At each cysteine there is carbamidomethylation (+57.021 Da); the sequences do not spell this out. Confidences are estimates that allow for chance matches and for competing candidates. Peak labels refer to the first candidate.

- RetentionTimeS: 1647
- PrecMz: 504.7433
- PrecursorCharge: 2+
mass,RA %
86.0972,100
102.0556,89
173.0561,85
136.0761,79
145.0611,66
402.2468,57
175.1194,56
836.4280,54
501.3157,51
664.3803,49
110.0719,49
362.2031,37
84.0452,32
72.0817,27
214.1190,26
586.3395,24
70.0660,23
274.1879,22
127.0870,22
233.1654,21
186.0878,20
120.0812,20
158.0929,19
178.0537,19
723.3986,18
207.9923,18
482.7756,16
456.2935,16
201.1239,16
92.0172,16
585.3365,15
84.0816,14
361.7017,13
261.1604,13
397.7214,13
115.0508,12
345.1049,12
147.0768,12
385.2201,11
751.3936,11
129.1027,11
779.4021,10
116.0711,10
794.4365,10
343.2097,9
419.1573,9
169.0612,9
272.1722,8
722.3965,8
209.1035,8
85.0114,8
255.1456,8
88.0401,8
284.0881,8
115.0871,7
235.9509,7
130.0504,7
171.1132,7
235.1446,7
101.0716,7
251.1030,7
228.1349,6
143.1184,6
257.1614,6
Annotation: 175.12 (y1 +R), 274.19 (y2 +V), 402.25 (y3 +Q), 501.32 (y4 +V), 664.38 (y5 +Y), 779.40 (y6 +D), 836.43 (y7 +G), 173.06 (b1 +[Carbamyl]-E), 345.10 (b3 +GD), 158.09 (y1-NH3), 257.16 (y2-NH3), 385.22 (y3-NH3), 145.06 (a1), 228.13 (internal-VQ), 72.08 (V immonium), 84.05 (E-H2O immonium), 88.04 (D immonium), 101.07 (Q immonium), 102.06 (E immonium), 136.08 (Y immonium)
Likeliest peptide: [Carbamyl]-EGDYVQVR (very likely, 90%)
Modified residues: carbamylation on the N-terminus | Calculated mass: 1007.4672 Da | Matched intensity: 51% | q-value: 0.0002 | Protein: Large ribosomal subunit protein uL2 (rplB, A0A0S4KQJ1) | Protein positions: 168-175 | Taxon: Candidatus Nitrospira | Precursor neutral mass: 1007.472 Da | Residues the ladder does not order: none

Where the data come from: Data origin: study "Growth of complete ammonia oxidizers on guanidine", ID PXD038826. The sample originates from Candidatus Nitrospira inopinata. Proteins were digested with trypsin. MS/MS on Q Exactive HF, fragmentation by HCD.